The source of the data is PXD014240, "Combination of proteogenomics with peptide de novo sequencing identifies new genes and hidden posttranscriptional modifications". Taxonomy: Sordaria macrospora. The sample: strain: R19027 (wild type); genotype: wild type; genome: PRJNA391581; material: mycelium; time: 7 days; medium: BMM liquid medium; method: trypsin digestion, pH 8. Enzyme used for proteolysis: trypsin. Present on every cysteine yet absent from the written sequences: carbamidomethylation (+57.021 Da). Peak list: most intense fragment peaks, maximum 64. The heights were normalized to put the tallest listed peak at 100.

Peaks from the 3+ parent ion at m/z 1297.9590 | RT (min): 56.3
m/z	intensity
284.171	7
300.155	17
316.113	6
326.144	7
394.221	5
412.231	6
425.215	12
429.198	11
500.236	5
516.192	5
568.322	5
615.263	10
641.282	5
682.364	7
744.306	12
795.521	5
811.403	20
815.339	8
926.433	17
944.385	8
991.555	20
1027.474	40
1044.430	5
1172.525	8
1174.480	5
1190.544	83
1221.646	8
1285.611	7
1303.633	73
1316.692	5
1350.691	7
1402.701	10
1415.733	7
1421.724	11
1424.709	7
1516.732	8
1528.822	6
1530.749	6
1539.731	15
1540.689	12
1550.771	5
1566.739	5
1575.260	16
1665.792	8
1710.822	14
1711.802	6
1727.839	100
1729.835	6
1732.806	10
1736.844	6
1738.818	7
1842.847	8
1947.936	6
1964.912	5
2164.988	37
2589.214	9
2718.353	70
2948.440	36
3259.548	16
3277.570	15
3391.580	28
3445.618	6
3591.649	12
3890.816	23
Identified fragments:
y2	284.17
y3	412.23
y5	568.32
y6	682.36
y7	811.40
y8	926.43
y9	1027.47
y10	1190.54
y11	1303.63
y12	1402.70
y13	1516.73
y15	1727.84
y16	1842.85
y24	2718.35
y26	2948.44
y29	3277.57
b3	300.16
b4	429.20
b5	500.24
b6	615.26
b7	744.31
b8	815.34
b9	944.39
b11	1174.48
b14	1540.69
b16	1738.82
b20	2164.99
b24	2589.21
y3-H2O	394.22
y10-H2O	1172.53
y11-H2O	1285.61
y15-NH3	1710.82
y24-H2O++	1350.69
y27-NH3++	1530.75
y29-H2O	3259.55
y31-H2O	3445.62
b33-NH3	3591.65
EAD internal	316.11
PNN internal	326.14
PNNV internal	425.22
Candidates: {"AEVEADEAETEPLRPTPITDPNNVIYTDENGVQHK": "confident, 99%"}
Calculated mass: 3890.8446 Da | Precursor mass error: +2.7 ppm | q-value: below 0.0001 | Taxon: Sordaria macrospora | Residues whose order the peaks leave open: A1-V3, T10-E11, P12-R14, P15-T16, P17-T19, P21-N22, G31-V32, H34-K35